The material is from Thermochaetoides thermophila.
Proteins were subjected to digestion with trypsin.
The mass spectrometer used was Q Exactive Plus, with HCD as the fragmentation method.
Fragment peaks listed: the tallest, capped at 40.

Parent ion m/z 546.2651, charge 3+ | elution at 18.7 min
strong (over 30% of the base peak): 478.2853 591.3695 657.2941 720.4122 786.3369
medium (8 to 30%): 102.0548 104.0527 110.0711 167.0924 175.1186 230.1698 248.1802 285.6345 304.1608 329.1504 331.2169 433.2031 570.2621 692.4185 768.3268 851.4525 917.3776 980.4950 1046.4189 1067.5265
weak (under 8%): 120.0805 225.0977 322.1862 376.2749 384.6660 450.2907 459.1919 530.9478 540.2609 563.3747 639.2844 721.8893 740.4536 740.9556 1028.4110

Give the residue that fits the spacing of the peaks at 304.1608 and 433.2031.
Peak-to-peak difference 129.0423; matches glutamate (E), residue mass 129.0426.

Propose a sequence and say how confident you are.
(+229.16)-TFLEMESHEER
Confidence: almost certain, 99%

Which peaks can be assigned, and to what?
102.0548	imm. E
104.0527	imm. M
110.0711	imm. H
120.0805	imm. F
175.1186	y1
225.0977	int SH
230.1698	cleaved tag
285.6345	y4²⁺
304.1608	y2
329.1504	y5²⁺
331.2169	b1
384.6660	y6-H2O²⁺
433.2031	y3
450.2907	a2
459.1919	y7²⁺
478.2853	b2
540.2609	prec-H2O³⁺
563.3747	a3
570.2621	y4
591.3695	b3
639.2844	y5-H2O
657.2941	y5
692.4185	a4
720.4122	b4
768.3268	y6-H2O
786.3369	y6
851.4525	b5
917.3776	y7
980.4950	b6
1028.4110	y8-H2O
1046.4189	y8
1067.5265	b7

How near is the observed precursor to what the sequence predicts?
Calculated m/z 546.2661 implies an error of -1.9 ppm.

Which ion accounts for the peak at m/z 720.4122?
Ion: b4. m/z: 720.4122. Corresponds to the first 4 residues (TFLE), charge 1+.